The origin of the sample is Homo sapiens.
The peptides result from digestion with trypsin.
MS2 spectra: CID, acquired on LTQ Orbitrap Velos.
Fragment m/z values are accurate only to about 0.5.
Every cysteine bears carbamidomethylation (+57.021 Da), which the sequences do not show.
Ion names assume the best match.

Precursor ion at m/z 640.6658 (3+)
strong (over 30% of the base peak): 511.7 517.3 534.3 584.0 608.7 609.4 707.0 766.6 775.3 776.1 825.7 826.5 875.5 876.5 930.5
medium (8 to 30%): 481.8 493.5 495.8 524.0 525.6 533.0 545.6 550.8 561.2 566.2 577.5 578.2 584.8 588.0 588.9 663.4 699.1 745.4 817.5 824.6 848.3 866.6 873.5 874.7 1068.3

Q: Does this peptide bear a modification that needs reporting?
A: Yes, the following: a heavy SILAC label on K19.

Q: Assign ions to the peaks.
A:
561.2  y5
745.4  y7
873.5  y8
930.5  y9
534.3  y10++
663.4  y13++
707.0  y14++
775.3  y15++
517.3  y15+++
825.7  y16++
875.5  y17++
584.0  y17+++
495.8  b10++
848.3  b17++
866.6  y17-H2O++
874.7  b18-H2O++

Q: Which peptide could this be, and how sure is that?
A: AVVTHSSGNHGQALTYAAK[+8.0142] 99%